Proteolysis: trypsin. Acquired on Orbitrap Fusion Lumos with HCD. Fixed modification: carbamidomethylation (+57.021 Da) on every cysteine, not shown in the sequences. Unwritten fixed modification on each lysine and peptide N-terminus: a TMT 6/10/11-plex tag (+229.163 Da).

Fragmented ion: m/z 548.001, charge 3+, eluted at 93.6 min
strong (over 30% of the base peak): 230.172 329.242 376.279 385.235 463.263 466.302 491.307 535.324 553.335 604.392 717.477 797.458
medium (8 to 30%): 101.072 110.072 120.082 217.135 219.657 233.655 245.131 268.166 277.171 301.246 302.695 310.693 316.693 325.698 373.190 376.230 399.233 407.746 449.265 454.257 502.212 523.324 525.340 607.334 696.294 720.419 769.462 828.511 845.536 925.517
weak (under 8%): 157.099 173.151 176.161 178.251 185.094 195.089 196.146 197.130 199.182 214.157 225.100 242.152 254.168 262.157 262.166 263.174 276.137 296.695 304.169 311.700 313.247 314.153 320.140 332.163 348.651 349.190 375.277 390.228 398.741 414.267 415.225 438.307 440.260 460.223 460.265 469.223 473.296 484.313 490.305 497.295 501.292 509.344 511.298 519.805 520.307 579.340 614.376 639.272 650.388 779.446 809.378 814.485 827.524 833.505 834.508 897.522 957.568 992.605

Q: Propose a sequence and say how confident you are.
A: VHSPFQLLDK [99%]

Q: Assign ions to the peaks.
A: 101.07: immonium Q, 110.07: immonium H, 120.08: immonium F, 157.10: internal-SP-CO, 185.09: internal-SP, 214.16: internal-QL-CO, 217.14: internal-PF-CO, 225.10: internal-HS, 230.17: whole tag, 233.66: b2++, 242.15: internal-QL, 245.13: internal-PF, 268.17: b3-H2O++, 276.14: internal-FQ, 277.17: b3++, 301.25: a1, 314.15: internal-SPF-H2O, 316.69: b4-H2O++, 325.70: b4++, 329.24: b1, 332.16: internal-SPF, 373.19: internal-PFQ, 376.28: y1, 390.23: b5-H2O++, 399.23: b5++, 414.27: y5-H2O++, 438.31: a2, 454.26: b6-H2O++, 460.22: internal-SPFQ, 463.26: b6++, 466.30: b2, 469.22: internal-HSPF, 473.30: y2-H2O, 491.31: y2, 519.81: b7++, 520.31: b7++ isotope, 525.34: a3, 535.32: b3-H2O, 553.34: b3, 604.39: y3, 650.39: b4, 717.48: y4, 769.46: a5, 779.45: b5-H2O, 797.46: b5, 827.52: y5-H2O, 828.51: y5-NH3, 845.54: y5, 897.52: a6, 925.52: b6, 992.61: y6

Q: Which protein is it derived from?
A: Flavin reductase like domain-containing protein (Dhaf_2545, B8FV63), residues 13 to 22.

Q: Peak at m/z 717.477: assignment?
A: At m/z 717.477: y4, corresponding to the last 4 residues (LLDK), charge 1+.